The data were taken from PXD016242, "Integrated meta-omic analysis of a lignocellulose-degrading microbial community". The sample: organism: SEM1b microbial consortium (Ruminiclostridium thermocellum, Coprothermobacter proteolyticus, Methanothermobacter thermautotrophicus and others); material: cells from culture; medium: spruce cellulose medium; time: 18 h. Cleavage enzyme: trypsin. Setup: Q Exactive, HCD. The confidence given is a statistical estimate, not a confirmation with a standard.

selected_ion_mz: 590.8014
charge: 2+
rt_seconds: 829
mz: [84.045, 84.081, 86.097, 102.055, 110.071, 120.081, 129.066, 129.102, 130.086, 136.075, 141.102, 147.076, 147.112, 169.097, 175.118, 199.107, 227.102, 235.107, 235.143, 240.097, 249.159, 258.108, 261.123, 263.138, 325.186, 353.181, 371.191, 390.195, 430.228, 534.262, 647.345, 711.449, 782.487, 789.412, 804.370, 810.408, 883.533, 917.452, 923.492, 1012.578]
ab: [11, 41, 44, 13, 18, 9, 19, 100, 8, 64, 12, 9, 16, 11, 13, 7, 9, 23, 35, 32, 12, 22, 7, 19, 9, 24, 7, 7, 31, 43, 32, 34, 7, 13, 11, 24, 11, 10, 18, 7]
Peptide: EQLYLGSNTR
Confidence: 99%
PTMs: none; Molecular formula: C50H81N15O18; Intensity explained: 32%; Backbone bonds with an ion: 3 of 9; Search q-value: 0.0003; From protein: Phenylalanine and histidine ammonia-lyase (COPRO5265_0906, B5Y8Z0); Taxon: Coprothermobacter proteolyticus; Neutral mass: 1179.588 Da; Order taken from the database: E1-Q2, Y4-T9
What each peak is: 175.12 is y1, 810.41 is y7, 923.49 is y8, 258.11 is b2, 371.19 is b3, 240.10 is b2-H2O, 353.18 is b3-H2O, 102.06 is a1, 84.05 is imm(E-H2O), 86.10 is imm(L/I), 136.08 is imm(Y)
Further peaks fit a co-eluting peptide: APETAPVIVQR, 2+, precursor 590.84. Ions: 169.10 is b2, 711.45 is y6, 782.49 is y7, 883.53 is y8, 1012.58 is y9